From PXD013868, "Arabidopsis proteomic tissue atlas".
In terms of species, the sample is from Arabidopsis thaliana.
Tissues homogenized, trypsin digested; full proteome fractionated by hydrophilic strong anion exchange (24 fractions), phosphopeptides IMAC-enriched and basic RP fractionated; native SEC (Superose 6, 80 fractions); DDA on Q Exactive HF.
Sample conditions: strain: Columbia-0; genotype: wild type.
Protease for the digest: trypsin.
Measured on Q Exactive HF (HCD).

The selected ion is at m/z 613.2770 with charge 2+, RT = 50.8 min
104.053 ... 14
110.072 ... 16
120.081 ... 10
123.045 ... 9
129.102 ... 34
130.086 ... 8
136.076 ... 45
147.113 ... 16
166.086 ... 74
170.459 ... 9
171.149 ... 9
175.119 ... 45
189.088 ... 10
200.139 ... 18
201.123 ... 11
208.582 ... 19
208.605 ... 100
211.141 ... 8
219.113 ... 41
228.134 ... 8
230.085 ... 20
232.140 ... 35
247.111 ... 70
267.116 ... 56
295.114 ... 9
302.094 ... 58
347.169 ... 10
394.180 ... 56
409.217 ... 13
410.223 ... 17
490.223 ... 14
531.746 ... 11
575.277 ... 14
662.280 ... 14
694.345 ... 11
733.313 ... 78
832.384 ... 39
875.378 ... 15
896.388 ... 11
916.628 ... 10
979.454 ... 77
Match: VM(+15.99)FVAGDGEER
How sure: very strong
Other candidates: none
Calculated mass: 1224.5445 Da | Mass error: -4.1 ppm | Share of listed intensity explained: 47% | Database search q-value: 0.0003 | Measured neutral mass: 1224.539 Da | Order taken from the database: V1-M2, G6-D7, G8-E10
Annotated peaks: {"y7": 733.313, "y9": 979.454, "b2": 247.111, "b3": 394.180, "int M(+15.99)F-28": 267.116, "y1": 175.119, "a2": 219.113, "y8": 832.384, "imm(M)": 104.053, "y4": 490.223, "y6": 662.280, "imm(F)": 120.081, "int M(+15.99)F": 295.114, "int VAG": 228.134}